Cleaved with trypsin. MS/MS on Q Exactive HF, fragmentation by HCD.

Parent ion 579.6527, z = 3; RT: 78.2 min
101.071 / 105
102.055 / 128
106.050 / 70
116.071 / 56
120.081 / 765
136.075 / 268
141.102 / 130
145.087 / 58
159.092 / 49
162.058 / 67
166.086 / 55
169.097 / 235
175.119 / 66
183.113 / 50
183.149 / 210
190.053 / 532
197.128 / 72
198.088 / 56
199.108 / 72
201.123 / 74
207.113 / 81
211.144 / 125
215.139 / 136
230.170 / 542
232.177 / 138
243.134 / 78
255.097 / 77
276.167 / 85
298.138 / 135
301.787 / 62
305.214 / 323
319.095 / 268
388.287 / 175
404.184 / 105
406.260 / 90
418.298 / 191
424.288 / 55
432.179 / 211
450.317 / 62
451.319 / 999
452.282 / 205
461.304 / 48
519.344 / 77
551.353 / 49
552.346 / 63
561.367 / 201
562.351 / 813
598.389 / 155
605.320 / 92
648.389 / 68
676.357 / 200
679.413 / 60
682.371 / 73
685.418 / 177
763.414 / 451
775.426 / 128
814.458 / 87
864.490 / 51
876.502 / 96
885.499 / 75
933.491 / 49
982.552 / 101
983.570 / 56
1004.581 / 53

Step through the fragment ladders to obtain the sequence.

The precursor appears at m/z 579.6527 with charge 3+; its neutral mass is 1735.936 Da.

For the y series, read from the C-terminus and start from water plus a proton (19.018):
y1 451.319: +432.301 = K(+304.21)
y2 598.389: +147.070 = F
y3 685.418: +87.029 = S
y4 814.458: +129.040 = E
y5 885.499: +71.041 = A
y6 982.552: +97.053 = P
Subtracting the last y ion from MH+: 754.39 = a stretch of undetermined residues

Beginning at a proton (1.007), read the b ions from the N-terminus:
b1 190.053: +189.046 = M(+15.99) with the terminal +42.01
b2 319.095: +129.042 = E
b3 432.179: +113.084 = L/I

b 432.179 plus y 982.552 differs from the neutral mass plus two protons by 323.22 = a stretch of undetermined residues

So far the sequence reads (+42.01)-M(+15.99)EL[323.22 Da]PAESFK(+304.21), with masses in place of the unread parts. Leu and Ile weigh the same, so both are written L.

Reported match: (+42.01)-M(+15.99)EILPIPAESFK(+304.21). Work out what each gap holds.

Gap 323.22 -> LPI (323.221)
Peptide mass: 1735.939 Da (calculated).

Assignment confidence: 99%
Fragment matches: 451.319 is y(1), 120.081 is imm. F, 190.053 is b(1), 305.214 is intact tag, 319.095 is b(2), 432.179 is b(3), 685.418 is y(3), 598.389 is y(2), 298.138 is int PAE, 102.055 is imm. E, 404.184 is a(3), 982.552 is y(6), 814.458 is y(4), 255.097 is b(2)-CH4SO, 885.499 is y(5), 162.058 is a(1)